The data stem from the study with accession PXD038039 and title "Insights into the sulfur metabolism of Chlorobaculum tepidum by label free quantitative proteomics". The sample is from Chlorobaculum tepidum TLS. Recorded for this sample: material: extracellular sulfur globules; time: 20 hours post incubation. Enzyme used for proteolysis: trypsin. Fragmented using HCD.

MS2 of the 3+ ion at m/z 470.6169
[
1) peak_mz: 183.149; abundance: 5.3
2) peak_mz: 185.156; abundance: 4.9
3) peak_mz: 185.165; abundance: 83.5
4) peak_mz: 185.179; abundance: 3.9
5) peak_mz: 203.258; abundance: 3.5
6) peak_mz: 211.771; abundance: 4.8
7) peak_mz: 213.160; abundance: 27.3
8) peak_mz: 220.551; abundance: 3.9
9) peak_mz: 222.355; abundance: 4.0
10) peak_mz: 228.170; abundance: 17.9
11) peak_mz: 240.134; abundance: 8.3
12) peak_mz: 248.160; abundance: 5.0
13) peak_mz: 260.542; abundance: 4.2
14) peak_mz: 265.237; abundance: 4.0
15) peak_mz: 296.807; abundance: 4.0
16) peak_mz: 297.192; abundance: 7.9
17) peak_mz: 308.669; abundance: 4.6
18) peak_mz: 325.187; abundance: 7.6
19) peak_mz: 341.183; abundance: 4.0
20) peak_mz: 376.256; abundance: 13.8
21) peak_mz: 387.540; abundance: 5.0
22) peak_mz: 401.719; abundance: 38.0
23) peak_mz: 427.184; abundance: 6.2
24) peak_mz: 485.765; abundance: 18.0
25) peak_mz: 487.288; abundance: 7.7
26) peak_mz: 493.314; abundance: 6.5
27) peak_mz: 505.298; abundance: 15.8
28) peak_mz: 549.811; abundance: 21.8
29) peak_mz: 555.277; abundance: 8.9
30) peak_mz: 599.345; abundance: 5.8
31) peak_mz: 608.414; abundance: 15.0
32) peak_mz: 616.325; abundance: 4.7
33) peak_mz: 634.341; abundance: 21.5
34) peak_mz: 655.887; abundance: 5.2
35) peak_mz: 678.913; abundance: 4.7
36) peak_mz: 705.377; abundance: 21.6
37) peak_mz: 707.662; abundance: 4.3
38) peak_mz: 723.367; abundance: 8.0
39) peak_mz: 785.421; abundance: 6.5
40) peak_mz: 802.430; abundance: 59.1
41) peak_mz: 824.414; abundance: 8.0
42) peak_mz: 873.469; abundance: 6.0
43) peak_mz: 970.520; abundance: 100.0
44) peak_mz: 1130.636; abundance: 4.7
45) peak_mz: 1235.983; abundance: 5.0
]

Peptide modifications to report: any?
No reportable modification.

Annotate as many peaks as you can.
ion	m/z
y2	248.160
y3	376.256
y4	505.298
y5	634.341
y6	705.377
y7	802.430
y7++	401.719
y8	873.469
y9	970.520
y9++	485.765
y10++	549.811
y11++	599.345
y12++	655.887
b2	213.160
b6	608.414
y4-H2O	487.288
y5-H2O	616.325
y5-H2O++	308.669
a2	185.165
VK internal	228.170
APA internal	240.134
KPA internal	297.192
PAEE internal	427.184
PAEEK internal	555.277

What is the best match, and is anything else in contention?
{"VIVKPAPAEEKTK": "99%"}

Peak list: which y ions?
y2, y3, y4, y5, y6, y7, y8, y9, y10, y11 and y12.

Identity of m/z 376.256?
For m/z 376.256, the assignment is y3: the last 3 residues (KTK), charge 1+.

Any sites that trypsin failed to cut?
Missed cleavage count: 1; located after K11.

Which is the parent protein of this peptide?
Co-chaperonin GroES (groES, Q8KF03), residues 10 to 22.